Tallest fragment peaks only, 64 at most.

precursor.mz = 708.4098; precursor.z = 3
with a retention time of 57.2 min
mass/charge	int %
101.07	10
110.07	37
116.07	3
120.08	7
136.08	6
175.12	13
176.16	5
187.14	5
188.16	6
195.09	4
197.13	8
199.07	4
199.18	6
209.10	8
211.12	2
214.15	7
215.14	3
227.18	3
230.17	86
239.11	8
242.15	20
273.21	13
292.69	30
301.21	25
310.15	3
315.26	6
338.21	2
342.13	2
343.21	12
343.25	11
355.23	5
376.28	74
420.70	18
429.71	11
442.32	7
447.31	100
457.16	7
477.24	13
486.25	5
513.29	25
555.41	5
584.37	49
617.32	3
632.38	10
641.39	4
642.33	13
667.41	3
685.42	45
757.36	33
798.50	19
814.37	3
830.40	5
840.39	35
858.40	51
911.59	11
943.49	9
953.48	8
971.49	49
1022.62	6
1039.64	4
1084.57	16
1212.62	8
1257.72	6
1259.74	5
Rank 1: [+229.1629]-APDEDTLIQLLTHAK[+229.1629]
Probability correct: 99%
Other possibilities: none in contention
Mods: a TMT 6/10/11-plex tag on the N-terminus and a TMT 6/10/11-plex tag on K15; Error: +1.7 ppm; Bond coverage: 13 of 14; Protein: Peptidyl-tRNA hydrolase 2, mitochondrial (Ptrh2, Q8R2Y8); Measured neutral mass: 2122.208 Da; Stretches of unproven order: P2-D3
Peak annotations: 101.07 [Imm-Q] | 110.07 [Imm-H] | 187.14 [internal TL-CO] | 197.13 [internal TL-H2O] | 199.18 [internal LI-CO] | 209.10 [internal HA] | 211.12 [internal TH-CO] | 214.15 [internal IQ-CO] | 215.14 [internal TL] | 227.18 [internal LI] | 230.17 [cleaved tag] | 239.11 [internal TH] | 242.15 [internal IQ] | 273.21 [a1] | 292.69 [y3(2+)] | 301.21 [b1] | 310.15 [internal THA] | 342.13 [internal PDE] | 343.21 [y4(2+)] | 355.23 [internal LIQ] | 376.28 [y1] | 447.31 [y2] | 457.16 [internal PDED] | 513.29 [b3] | 584.37 [y3] | 642.33 [b4] | 667.41 [y4-H2O] | 685.42 [y4] | 757.36 [b5] | 798.50 [y5] | 830.40 [a6] | 840.39 [b6-H2O] | 858.40 [b6] | 911.59 [y6] | 943.49 [a7] | 953.48 [b7-H2O] | 971.49 [b7] | 1022.62 [y7-NH3] | 1039.64 [y7] | 1084.57 [b8] | 1212.62 [b9]

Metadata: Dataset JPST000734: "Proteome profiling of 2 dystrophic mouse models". Sample: Mus musculus. Sample details: strain: C57BL/6 background; material: tibialis anterior muscle; health: mixed: healthy and Duchenne muscular dystrophy models; multiplexed genotypes: wild type, mdx, mdx52 (3 mice each); fraction: IEF fraction 57. The protease used was trypsin. Data were collected with HCD fragmentation on Q Exactive.